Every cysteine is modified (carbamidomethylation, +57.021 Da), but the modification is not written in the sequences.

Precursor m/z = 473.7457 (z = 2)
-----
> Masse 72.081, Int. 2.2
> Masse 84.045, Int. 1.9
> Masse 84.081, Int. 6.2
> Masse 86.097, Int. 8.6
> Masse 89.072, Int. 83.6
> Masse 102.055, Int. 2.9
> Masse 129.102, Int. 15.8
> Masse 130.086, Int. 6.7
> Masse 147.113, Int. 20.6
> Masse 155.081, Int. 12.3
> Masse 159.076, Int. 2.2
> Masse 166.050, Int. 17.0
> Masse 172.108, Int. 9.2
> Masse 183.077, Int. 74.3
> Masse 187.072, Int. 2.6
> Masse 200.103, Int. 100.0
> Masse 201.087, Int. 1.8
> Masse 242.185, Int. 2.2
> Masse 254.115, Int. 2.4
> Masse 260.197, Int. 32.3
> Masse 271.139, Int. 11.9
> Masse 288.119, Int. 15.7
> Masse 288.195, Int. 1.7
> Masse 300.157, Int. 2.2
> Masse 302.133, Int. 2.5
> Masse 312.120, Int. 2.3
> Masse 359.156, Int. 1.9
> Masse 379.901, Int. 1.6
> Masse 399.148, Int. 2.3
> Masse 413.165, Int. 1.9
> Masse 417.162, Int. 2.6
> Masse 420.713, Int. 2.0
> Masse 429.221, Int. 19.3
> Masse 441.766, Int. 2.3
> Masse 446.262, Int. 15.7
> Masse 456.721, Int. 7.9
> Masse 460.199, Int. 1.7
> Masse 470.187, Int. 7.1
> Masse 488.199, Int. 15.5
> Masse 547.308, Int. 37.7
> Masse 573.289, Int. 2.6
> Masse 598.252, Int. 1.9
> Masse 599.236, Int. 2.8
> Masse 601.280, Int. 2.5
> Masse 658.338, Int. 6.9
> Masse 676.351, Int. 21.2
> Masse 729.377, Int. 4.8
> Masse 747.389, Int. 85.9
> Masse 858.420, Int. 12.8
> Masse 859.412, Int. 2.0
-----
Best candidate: AQAETGEIK
Confidence in the match: confident, 99%
Formula: C39H67N11O16; Calculated mass: 945.4767 Da; Explained intensity: 75%; Backbone bonds with an ion: 6 of 8; Residues the ladder does not order: A1-Q2, G6-E7
Annotation:
y1+	147.113
y2+	260.197
y4+	446.262
y5+	547.308
y6+	676.351
y7+	747.389
b2+	200.103
b3+	271.139
y1-H2O+	129.102
y1-NH3+	130.086
y2-H2O+	242.185
y6-H2O+	658.338
y7-H2O+	729.377
y8-NH3+	858.420
y8-H2O++	429.221
b2-NH3+	183.077
b3-NH3+	254.115
a2+	172.108
int. TG	159.076
int. GE	187.072
int. AE	201.087
int. ETG	288.119
int. GEI	300.157
int. AET	302.133
int. AETG	359.156
int. ETGE	417.162
imm. E-H2O	84.045
imm. K-NH3	84.081
imm. L/I	86.097
imm. E	102.055

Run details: Enzyme used for proteolysis: trypsin. The instrument used was Q Exactive HF.